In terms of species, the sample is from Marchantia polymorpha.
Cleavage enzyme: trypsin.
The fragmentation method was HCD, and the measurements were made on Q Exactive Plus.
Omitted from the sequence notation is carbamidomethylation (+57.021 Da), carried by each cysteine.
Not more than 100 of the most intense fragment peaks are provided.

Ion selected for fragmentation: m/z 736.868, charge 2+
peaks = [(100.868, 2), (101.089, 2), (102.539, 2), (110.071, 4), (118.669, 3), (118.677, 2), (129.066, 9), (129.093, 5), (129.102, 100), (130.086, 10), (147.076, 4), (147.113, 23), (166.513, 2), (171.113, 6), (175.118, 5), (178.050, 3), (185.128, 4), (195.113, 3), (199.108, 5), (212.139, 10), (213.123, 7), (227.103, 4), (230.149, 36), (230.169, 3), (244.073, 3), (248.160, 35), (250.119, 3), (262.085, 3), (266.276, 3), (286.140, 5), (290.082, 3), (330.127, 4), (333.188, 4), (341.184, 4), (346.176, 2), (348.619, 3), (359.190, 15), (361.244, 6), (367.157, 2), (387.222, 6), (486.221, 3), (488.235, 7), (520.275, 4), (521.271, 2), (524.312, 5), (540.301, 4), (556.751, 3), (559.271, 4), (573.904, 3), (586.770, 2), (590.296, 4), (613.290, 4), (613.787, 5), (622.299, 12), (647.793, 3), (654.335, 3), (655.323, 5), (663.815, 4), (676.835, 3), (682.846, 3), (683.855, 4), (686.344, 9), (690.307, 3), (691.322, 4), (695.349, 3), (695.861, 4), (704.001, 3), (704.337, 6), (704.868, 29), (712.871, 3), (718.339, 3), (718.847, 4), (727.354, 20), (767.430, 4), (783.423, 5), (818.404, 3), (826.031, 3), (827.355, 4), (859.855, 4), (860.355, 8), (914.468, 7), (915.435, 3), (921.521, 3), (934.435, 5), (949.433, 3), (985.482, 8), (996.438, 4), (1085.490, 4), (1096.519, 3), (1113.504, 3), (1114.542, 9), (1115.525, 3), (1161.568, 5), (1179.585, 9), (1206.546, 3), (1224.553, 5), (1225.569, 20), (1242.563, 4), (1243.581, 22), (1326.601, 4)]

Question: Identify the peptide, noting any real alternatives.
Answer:
1. TKEEAM(+15.99)KDYITK | 0.99

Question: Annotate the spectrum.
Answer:
| m/z | ion |
|---|---|
| 129.102 | y1-18 |
| 130.086 | y1-17 |
| 147.113 | y1 |
| 212.139 | b2-18 |
| 213.123 | b2-17 |
| 230.149 | b2 |
| 248.160 | y2 |
| 330.127 | int(EEA) |
| 341.184 | b3-18 |
| 359.190 | b3 |
| 361.244 | y3 |
| 488.235 | b4 |
| 520.275 | int(KDYI) |
| 524.312 | y4 |
| 556.751 | b9^2+ |
| 559.271 | b5 |
| 590.296 | y10-64^2+ |
| 613.290 | b10^2+ |
| 613.787 | y10-17^2+ |
| 622.299 | y10^2+ |
| 663.815 | b11^2+ |
| 686.344 | y11^2+ |
| 704.868 | prec-64^2+ |
| 767.430 | y6 |
| 914.468 | y7 |
| 949.433 | b8 |
| 1096.519 | y9-18 |
| 1114.542 | y9 |
| 1179.585 | y10-64 |
| 1225.569 | b10 |
| 1243.581 | y10 |

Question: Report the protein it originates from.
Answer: ACB domain-containing protein (AXG93_3756s1220, A0A176VIJ3), residues 70 to 81; the same sequence is also encoded elsewhere (other genes: 1).

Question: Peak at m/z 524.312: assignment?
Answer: The peak at m/z 524.312 is the ion y4, which here means the last 4 residues (YITK), charge 1+.

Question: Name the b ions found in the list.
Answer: b2, b3, b4, b5, b8, b9, b10 and b11.